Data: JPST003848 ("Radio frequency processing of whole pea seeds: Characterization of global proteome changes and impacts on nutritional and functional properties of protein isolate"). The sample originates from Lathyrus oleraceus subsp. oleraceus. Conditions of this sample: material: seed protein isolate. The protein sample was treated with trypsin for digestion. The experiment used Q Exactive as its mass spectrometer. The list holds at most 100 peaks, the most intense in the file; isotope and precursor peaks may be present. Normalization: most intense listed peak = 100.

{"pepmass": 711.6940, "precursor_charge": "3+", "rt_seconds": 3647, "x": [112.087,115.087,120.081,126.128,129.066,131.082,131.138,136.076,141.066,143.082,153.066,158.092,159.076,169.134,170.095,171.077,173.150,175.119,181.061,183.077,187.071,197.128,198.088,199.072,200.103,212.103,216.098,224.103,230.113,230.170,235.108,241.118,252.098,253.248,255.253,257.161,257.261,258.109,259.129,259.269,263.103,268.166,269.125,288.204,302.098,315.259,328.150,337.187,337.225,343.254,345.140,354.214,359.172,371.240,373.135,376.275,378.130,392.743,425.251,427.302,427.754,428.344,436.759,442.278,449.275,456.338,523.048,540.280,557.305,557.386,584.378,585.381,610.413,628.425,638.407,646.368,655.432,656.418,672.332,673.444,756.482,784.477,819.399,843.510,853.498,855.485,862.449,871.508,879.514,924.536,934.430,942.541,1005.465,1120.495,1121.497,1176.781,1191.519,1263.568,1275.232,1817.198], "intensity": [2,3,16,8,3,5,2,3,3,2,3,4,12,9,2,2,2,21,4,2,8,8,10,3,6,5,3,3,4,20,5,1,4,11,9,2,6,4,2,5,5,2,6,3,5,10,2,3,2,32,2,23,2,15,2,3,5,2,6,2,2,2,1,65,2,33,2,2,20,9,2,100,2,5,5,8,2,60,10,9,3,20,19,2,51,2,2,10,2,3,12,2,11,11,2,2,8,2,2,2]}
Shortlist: {"(tmt)-ILEAQSAADADFDDAPVR": "confident, 99%"}
Elemental formula: C89[13C]4H146N23[15N]O33 | Precursor error: +0.6 ppm | Backbone bonds with an ion: 16 of 17 | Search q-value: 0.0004 | Protein match: Transmembrane protein (KIW84_072066, A0A9D4VL80) | Protein positions: 70-87 | Measured neutral mass: 2132.060 Da | Order not fixed by the main ion series: P16-V17
Peak labels: 585.381 [b3], 442.278 [y4], 656.418 [b4], 853.498 [b6-H2O], 456.338 [b2], 343.254 [b1], 354.214 [y3-NH3], 175.119 [y1], 784.477 [b5], 230.170 [tag ion], 557.305 [y5], 819.399 [y7], 120.081 [imm F], 371.240 [y3], 159.076 [int. SA], 934.430 [y8], 1120.495 [y10], 1005.465 [y9], 871.508 [b6], 198.088 [int. QS-H2O], 315.259 [a1], 672.332 [y6], 557.386 [a3], 169.134 [int. PV-CO], 1191.519 [y11], 187.071 [int. AD], 197.128 [int. PV], 126.128 [reporter ion], 200.103 [int. AQ], 425.251 [y4-NH3], 638.407 [b4-H2O], 131.082 [int. SA-CO], 302.098 [int. DAD], 628.425 [a4], 378.130 [int. DFD], 263.103 [int. DF], 235.108 [int. DF-CO], 212.103 [int. SAA-H2O], 258.109 [int. AAD], 158.092 [y1-NH3], 230.113 [int. SAA], 756.482 [a5], 141.066 [int. SA-H2O], 115.087 [int. AA-CO], 216.098 [int. QS], 924.536 [b7-H2O], 540.280 [y5-NH3], 428.344 [a2], 373.135 [int. ADAD], 257.161 [y2-NH3], 131.138 [reporter ion], 143.082 [int. AA], 112.087 [imm R-NH3], 268.166 [int. APV], 345.140 [int. SAAD], 1121.497 [y10 isotope], 942.541 [b7], 843.510 [a6]